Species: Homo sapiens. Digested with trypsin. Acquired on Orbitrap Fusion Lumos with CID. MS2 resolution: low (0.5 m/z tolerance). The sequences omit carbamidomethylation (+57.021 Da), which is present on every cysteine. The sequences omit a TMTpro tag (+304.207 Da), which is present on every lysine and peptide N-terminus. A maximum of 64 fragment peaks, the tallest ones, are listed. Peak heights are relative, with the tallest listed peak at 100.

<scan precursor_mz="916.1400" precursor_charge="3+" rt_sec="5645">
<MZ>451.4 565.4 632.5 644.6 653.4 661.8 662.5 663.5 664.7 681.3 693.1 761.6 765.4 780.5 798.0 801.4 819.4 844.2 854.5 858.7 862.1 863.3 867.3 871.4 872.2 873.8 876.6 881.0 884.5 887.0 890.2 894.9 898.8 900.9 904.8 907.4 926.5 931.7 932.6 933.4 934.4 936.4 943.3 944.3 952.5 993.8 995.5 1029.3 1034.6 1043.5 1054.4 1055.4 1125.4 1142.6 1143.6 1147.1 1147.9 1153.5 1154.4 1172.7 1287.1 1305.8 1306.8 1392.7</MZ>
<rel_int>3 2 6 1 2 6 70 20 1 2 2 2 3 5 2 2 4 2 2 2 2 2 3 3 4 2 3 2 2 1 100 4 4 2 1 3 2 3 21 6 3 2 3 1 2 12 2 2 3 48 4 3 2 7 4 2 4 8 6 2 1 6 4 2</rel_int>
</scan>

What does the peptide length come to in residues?
Peptide length = 18 residues.

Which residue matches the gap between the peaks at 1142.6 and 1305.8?
The interval measures 163.2 and matches tyrosine (Y), residue mass 163.1.

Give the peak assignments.
y1 451.4, y3 662.5, y3 isotope 663.5, y4 761.6, b11^2 798.0, b4 819.4, b12^2 871.4, y5 876.6, b5 932.6, b5 isotope 933.4, b14^2 993.8, y15^2 1029.3, b15^2 1043.5, b7 1142.6, b7 isotope 1143.6, b8 1305.8, b8 isotope 1306.8

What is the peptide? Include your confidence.
QQEELPIYSSDFEDVPNK
Estimated confidence: 99%
Other candidates: n/a

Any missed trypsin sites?
None were missed.

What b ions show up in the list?
b4, b5, b7, b8, b11, b12, b14 and b15.

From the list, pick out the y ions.
y1, y3, y4, y5 and y15.

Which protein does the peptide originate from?
Histone-lysine N-methyltransferase SETD2 (SETD2, Q9BYW2), residues 1198 to 1215.